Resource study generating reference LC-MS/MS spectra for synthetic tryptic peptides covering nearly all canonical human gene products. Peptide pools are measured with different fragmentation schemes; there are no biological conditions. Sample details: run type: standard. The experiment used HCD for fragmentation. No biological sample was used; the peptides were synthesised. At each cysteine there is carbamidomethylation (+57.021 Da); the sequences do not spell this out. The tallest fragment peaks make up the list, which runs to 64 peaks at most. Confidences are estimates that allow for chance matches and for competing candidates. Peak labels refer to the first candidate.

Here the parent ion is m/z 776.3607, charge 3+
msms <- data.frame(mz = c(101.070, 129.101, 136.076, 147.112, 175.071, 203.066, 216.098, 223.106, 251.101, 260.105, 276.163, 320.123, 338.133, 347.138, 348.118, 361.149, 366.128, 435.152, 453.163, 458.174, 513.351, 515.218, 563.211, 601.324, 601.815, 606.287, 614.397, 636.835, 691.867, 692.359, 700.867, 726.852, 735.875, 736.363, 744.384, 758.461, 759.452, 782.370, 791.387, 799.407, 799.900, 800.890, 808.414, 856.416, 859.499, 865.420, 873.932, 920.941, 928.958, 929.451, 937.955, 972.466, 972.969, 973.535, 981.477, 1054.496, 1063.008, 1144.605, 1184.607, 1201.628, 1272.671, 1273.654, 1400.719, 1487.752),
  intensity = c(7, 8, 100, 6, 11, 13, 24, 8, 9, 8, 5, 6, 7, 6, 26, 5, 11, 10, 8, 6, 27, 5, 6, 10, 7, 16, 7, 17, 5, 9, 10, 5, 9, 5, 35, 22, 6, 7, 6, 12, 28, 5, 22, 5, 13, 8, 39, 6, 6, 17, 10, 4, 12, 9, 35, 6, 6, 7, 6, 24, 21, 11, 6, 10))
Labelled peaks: 147.11 = y(1); 513.35 = y(4); 614.40 = y(5); 758.46 = y(7); 859.50 = y(8); 973.54 = y(9); 1144.61 = y(11); 1201.63 = y(12); 601.32 = y(12)^2; 1272.67 = y(13); 636.84 = y(13)^2; 1400.72 = y(14); 700.87 = y(14)^2; 1487.75 = y(15); 744.38 = y(15)^2; 808.41 = y(16)^2; 873.93 = y(17)^2; 937.96 = y(18)^2; 981.48 = y(19)^2; 1063.01 = y(20)^2; 203.07 = b(2); 366.13 = b(3); 453.16 = b(4); 129.10 = y(1)-H2O; 1184.61 = y(12)-NH3; 691.87 = y(14)-H2O^2; 692.36 = y(14)-NH3^2; 735.88 = y(15)-NH3^2; 799.41 = y(16)-H2O^2; 799.90 = y(16)-NH3^2; 865.42 = y(17)-NH3^2; 928.96 = y(18)-H2O^2; 929.45 = y(18)-NH3^2; 972.47 = y(19)-H2O^2; 972.97 = y(19)-NH3^2; 1054.50 = y(20)-NH3^2; 348.12 = b(3)-H2O; 435.15 = b(4)-H2O; 563.21 = b(5)-H2O; 175.07 = a(2); 338.13 = a(3); 216.10 = internal SQ; 223.11 = internal SY-CO; 251.10 = internal SY; 260.11 = internal QM; 347.14 = internal SQM; 101.07 = Q immonium; 136.08 = Y immonium
Peptide candidates:
* DSYSQMQSQAGGNNTGSTPLRK 0.99
Monoisotopic mass: 2326.0608 Da; Observed mass: 2326.060 Da; Order not shown by the fragments: D1-S2, G12-N13, G16-S17, P19-R21